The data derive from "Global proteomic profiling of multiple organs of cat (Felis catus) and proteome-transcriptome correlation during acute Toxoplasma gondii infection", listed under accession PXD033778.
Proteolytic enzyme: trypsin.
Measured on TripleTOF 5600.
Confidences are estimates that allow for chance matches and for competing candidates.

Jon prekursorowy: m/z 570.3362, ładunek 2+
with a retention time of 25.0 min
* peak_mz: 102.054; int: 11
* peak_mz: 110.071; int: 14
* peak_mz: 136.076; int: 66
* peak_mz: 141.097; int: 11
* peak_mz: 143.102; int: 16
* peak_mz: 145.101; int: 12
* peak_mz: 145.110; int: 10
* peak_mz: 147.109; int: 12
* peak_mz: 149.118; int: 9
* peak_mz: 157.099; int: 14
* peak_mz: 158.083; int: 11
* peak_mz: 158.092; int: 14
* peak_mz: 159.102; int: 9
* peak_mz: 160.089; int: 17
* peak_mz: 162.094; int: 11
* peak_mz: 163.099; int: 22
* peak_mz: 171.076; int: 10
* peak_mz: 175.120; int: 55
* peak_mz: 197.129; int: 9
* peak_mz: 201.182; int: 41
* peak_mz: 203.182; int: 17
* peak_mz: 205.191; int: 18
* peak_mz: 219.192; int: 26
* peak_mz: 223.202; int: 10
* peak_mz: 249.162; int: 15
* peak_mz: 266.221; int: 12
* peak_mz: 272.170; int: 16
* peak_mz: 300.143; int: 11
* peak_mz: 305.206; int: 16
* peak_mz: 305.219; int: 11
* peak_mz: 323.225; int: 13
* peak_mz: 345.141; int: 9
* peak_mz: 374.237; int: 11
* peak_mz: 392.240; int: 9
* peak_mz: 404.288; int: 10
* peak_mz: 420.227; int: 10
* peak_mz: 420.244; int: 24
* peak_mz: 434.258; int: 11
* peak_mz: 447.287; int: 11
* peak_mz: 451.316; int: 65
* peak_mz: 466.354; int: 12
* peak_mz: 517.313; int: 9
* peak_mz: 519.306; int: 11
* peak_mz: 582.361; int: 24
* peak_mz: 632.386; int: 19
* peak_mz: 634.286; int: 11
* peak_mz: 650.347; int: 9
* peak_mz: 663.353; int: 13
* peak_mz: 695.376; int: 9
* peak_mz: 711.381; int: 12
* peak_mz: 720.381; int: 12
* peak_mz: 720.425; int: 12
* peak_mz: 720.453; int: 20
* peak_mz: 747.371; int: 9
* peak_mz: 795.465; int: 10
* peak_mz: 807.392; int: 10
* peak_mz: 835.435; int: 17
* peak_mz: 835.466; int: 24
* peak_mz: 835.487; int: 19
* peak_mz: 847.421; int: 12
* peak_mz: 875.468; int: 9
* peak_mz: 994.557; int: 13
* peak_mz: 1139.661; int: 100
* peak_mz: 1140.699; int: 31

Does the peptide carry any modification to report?
Reportable modification: yes; an iTRAQ 8-plex tag on the N-terminus.

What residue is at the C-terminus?
It is arginine (R).

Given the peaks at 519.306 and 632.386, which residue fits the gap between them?
The gap equals 113.080 and corresponds to leucine or isoleucine (L/I), which has a residue mass of 113.084.

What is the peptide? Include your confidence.
- (itraq8)-DVIYAVR | fairly high

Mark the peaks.
136.08 = immonium Y; 175.12 = y1; 420.24 = b1; 720.45 = y6; 632.39 = b3; 158.09 = y1-NH3; 519.31 = b2; 795.47 = b4; 392.24 = a1